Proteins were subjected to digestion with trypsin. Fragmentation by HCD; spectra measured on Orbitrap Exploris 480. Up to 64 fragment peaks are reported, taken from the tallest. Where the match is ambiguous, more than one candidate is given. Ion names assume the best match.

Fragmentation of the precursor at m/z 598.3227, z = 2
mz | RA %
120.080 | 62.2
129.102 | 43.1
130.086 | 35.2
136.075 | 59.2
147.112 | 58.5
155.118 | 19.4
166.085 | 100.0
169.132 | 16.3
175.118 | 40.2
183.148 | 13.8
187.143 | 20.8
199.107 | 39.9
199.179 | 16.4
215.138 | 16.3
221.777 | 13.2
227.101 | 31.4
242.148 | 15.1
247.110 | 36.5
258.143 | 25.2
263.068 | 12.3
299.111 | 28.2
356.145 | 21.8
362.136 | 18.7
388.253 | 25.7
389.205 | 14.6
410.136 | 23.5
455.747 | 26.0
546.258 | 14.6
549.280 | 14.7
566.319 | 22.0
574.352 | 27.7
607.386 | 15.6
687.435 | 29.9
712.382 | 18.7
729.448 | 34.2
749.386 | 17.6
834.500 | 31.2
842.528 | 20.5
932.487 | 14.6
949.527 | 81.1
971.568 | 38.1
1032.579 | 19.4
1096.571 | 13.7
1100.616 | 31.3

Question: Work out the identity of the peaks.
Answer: 949.527 (y8), 120.080 (F immonium), 147.112 (y1), 129.102 (y1-H2O), 247.110 (b2), 130.086 (y1-NH3), 834.500 (y7), 687.435 (y6), 574.352 (y5), 388.253 (y3), 258.143 (y2-NH3), 410.136 (internal M(ox)DF), 566.319 (precursor-CH4SO^2), 362.136 (b3), 1096.571 (y9)

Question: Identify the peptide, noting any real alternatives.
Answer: VM(ox)DFLSVIQK
Conf.: 99%
Not ruled out: n/a

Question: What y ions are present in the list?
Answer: y1, y3, y5, y6, y7, y8 and y9.